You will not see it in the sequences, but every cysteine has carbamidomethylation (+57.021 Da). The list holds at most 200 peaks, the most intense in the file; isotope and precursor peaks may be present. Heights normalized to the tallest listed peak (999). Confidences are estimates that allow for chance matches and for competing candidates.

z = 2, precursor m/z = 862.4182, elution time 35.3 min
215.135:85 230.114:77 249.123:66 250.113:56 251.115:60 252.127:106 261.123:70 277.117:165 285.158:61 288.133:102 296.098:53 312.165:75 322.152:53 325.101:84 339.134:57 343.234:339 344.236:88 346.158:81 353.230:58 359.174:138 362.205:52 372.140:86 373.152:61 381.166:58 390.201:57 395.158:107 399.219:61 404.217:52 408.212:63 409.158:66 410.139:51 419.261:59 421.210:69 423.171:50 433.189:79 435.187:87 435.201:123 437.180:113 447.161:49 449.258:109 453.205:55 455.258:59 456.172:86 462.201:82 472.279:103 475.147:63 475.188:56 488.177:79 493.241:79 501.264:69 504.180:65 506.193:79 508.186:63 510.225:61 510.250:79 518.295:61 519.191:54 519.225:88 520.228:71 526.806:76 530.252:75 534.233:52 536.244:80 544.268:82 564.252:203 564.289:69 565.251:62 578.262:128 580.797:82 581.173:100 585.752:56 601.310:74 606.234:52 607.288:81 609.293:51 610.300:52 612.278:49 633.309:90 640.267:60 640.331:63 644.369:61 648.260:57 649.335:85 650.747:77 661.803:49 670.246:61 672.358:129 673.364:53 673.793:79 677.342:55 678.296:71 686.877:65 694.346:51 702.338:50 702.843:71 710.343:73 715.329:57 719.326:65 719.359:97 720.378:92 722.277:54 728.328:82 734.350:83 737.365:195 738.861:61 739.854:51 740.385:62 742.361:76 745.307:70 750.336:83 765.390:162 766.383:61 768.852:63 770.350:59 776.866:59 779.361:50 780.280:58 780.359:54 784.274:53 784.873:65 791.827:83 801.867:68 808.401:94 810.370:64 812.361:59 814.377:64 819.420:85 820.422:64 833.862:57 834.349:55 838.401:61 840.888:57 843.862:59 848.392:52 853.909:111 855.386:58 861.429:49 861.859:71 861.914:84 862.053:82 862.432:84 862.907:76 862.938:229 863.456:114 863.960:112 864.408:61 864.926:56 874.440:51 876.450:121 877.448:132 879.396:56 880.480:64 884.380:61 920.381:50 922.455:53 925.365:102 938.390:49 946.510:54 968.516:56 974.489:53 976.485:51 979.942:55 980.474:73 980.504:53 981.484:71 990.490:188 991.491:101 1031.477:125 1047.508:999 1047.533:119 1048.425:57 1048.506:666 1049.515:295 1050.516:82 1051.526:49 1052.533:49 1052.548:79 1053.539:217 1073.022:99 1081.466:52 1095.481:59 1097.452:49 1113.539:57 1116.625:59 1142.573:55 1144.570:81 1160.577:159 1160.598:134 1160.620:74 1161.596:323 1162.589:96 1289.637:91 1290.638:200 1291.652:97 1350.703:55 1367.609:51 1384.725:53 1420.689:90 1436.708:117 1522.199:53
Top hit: GVMFELGNGFAEEPVK, confident
Elemental formula: C78H118N18O24S; Calculated mass: 1722.8287 Da; Precursor mass error: -4.0 ppm; Matched intensity: 29%; Neutral mass: 1722.822 Da
Fragment assignments: 343.234 [y3+], 472.279 [y4+], 601.310 [y5+], 672.358 [y6+], 819.420 [y7+], 876.450 [y8+], 990.490 [y9+], 1047.508 [y10+], 1160.598 [y11+], 580.797 [y11++], 1289.637 [y12+], 1436.708 [y13+], 288.133 [b3+], 435.201 [b4+], 564.252 [b5+], 677.342 [b6+], 734.350 [b7+], 848.392 [b8+], 455.258 [y4-NH3+], 1142.573 [y11-H2O+], 710.343 [y13-NH3++], 649.335 [a6+], 853.909 [precursor-NH3++], 285.158 [LGN internal], 390.201 [FEL internal], 344.236 [y3+ isotope], 565.251 [b5+ isotope], 673.364 [y6+ isotope], 820.422 [y7+ isotope], 877.448 [y8+ isotope], 991.491 [y9+ isotope], 1048.506 [y10+ isotope], 1049.515 [y10+ 2nd isotope], 1050.516 [y10+ 3rd isotope]

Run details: Organism: Mus musculus. Sample conditions: material: spleen macrophages; health: beta-thalassemia; genotype: Hbbth3/+ (heterozygous beta1/beta2 globin deletion). Enzyme: trypsin. Data were collected on timsTOF Pro 2.